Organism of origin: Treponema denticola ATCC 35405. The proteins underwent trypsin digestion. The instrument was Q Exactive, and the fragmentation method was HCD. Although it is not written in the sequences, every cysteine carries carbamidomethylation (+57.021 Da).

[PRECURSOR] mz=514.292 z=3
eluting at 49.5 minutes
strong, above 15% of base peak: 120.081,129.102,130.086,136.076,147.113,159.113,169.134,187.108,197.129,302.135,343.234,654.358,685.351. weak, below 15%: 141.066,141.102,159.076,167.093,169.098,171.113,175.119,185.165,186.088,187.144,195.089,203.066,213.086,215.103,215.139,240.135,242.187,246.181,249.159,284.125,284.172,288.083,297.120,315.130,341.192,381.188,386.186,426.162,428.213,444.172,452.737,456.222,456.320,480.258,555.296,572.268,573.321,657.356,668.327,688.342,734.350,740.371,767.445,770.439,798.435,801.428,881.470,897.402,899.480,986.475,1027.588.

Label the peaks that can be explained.
147.113 y1 +K, 246.181 y2 +V, 343.234 y3 +P, 456.320 y4 +I, 770.439 y7 +GQE, 899.480 y8 +E, 1027.588 y9 +K, 187.108 b2 +VS, 302.135 b3 +D, 129.102 y1-H2O, 130.086 y1-NH3, 881.470 y8-H2O, 169.098 b2-H2O, 284.125 b3-H2O, 159.113 a2, 297.120 int(EGQ-H2O), 315.130 int(EGQ), 428.213 int(GQEI), 444.172 int(EGQE)

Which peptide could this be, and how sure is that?
VSDVLKEGQEIPVK
Certainty: 99%

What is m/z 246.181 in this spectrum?
Identity of m/z 246.181: y2 - the last 2 residues (VK), charge 1+.

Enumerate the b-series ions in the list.
b2 and b3.

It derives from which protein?
Polyribonucleotide nucleotidyltransferase (pnp, Q73NW1), residues 662 to 675.

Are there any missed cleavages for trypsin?
Cleavage was missed after K6, for a total of 1.